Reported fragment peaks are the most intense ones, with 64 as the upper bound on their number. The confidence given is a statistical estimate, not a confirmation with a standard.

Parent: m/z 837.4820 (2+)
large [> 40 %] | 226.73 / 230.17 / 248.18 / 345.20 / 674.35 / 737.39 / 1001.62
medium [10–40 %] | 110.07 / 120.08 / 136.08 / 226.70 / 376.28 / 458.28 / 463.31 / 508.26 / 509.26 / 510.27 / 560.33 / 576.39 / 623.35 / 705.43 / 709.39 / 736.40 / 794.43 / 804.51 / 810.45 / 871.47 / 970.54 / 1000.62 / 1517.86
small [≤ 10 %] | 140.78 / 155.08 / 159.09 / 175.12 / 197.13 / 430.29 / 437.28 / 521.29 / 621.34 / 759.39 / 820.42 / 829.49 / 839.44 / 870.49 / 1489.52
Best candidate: [+229.1629]-DLTDPVVELSK[+229.1629] (prob. 0.90)
Mods: a TMT 6/10/11-plex tag on the N-terminus and a TMT 6/10/11-plex tag on K11
Formula: C69[13C]8H130N14[15N]2O24
Calculated mass: 1672.9653 Da
Matched intensity: 37%
Backbone bonds with an ion: 8 of 10
Stretches of unproven order: T3-D4, P5-V6
Peak annotations: 230.17 [cleaved tag], 674.35 [b4], 345.20 [b1], 376.28 [y1], 1000.62 [y7], 576.39 [y3], 804.51 [y5], 705.43 [y4], 463.31 [y2], 458.28 [b2], 430.29 [a2]

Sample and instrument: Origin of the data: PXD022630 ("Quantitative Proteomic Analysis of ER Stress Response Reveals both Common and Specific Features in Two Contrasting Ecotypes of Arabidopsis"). Source species: Arabidopsis thaliana. Experimental condition: material: whole seedlings. The sample was digested using trypsin. Mass spectrometer: Q Exactive. Fragmentation method: HCD.